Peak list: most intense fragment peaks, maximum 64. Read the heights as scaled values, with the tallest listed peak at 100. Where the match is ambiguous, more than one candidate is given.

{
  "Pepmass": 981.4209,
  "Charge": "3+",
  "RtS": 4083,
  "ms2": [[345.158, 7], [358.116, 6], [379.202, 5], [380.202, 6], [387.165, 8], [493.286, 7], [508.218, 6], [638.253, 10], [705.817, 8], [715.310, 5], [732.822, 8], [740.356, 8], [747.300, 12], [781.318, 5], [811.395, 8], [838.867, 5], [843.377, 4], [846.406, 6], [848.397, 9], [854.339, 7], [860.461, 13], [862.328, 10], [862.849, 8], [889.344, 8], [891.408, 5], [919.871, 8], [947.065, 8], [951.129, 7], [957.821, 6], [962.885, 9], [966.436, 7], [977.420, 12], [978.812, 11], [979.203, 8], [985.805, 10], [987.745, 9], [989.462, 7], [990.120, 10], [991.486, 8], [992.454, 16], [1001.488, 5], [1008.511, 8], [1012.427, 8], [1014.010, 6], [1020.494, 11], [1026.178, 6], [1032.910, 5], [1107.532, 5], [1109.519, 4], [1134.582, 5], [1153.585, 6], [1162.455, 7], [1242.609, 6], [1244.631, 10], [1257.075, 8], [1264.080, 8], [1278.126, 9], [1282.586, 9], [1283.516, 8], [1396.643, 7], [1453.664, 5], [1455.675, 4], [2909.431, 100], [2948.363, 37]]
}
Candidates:
1) DEQGRENC[Carbamidomethyl]TAC[Carbamidomethyl]GLC[Carbamidomethyl]ALSC[Carbamidomethyl]PAEAITMK | 90%
Mods: carbamidomethylation on C8, carbamidomethylation on C11, carbamidomethylation on C14 and carbamidomethylation on C18; Molecular formula: C115H192N36O44S5; Mass error: -3.0 ppm; Cleavages seen: 8 of 25; Observed mass: 2941.241 Da; Order not shown by the fragments: D1-G4, R5-E6, N7-A10, G12-L16, P19-I23, T24-K26
Annotation: 379.202: y3; 715.310: b6; 811.395: y15++; 860.461: y8; 891.408: y16++; 1020.494: y9; 1032.910: b18-H2O++; 1107.532: y10; 1257.075: y22++

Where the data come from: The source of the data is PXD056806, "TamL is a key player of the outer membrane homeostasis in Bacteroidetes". Biological source: Flavobacterium johnsoniae. Sample details: medium: CYE medium. Proteins were cut into peptides with trypsin. Data were collected on timsTOF Pro.